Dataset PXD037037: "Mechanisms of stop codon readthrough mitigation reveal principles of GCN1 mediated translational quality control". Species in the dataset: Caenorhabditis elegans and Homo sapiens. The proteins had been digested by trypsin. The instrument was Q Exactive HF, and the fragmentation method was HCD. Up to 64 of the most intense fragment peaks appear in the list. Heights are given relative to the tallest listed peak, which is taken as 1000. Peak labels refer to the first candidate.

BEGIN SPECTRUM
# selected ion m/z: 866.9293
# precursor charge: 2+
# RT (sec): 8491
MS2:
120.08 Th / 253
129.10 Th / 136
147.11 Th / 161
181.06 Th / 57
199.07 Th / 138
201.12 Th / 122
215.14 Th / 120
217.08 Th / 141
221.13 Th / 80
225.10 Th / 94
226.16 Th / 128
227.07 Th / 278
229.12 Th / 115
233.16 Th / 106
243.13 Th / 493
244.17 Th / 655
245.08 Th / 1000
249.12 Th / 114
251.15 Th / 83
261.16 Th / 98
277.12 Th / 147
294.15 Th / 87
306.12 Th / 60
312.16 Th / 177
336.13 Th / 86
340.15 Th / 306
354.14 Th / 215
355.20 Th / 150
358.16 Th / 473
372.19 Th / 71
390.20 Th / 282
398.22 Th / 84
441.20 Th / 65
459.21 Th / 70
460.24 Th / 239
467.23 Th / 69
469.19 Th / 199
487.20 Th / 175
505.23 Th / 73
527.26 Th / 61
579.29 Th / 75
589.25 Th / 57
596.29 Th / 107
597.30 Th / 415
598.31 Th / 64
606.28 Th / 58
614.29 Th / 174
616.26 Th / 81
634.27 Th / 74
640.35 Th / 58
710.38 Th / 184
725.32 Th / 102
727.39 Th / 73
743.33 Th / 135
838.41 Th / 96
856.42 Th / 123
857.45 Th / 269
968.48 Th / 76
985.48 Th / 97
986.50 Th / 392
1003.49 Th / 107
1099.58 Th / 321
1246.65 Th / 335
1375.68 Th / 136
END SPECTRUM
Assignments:
- y1+ +K, 147.11
- y2+ +P, 244.17
- y4+ +SE, 460.24
- y5+ +H, 597.30
- y6+ +L, 710.38
- y7+ +F, 857.45
- y8+ +E, 986.50
- y9+ +L, 1099.58
- y10+ +F, 1246.65
- y11+ +E, 1375.68
- b2+ +ED, 245.08
- b3+ +L, 358.16
- b4+ +E, 487.20
- b5+ +F, 634.27
- y1-H2O+, 129.10
- y2-H2O+, 226.16
- y3-H2O+, 355.20
- y5-H2O+, 579.29
- y8-H2O+, 968.48
- b2-H2O+, 227.07
- b3-H2O+, 340.15
- b4-H2O+, 469.19
- b5-H2O+, 616.26
- a2+, 217.08
- a4+, 459.21
- a5+, 606.28
- int DL-CO, 201.12
- int LE-CO, 215.14
- int HS, 225.10
- int DL, 229.12
- int FL-CO, 233.16
- int LE, 243.13
- int EF-CO, 249.12
- int LH, 251.15
- int FL, 261.16
- int EF, 277.12
- int HSE-H2O, 336.13
- int HSE, 354.14
- int LEF-H2O, 372.19
- int LEF, 390.20
- int FLH, 398.22
- int LHSE, 467.23
- int DLEF, 505.23
- int EFLH, 527.26
- immonium F, 120.08
Suggested sequence: EDLEFLEFLHSEPK (almost certain)
Theoretical neutral mass: 1731.8356 Da; Precursor mass error: +4.9 ppm; Share of listed intensity explained: 83%; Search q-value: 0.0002; Source protein: Nucleolar protein 16 (CELE_F49E2.5, A0A4V0IKJ7)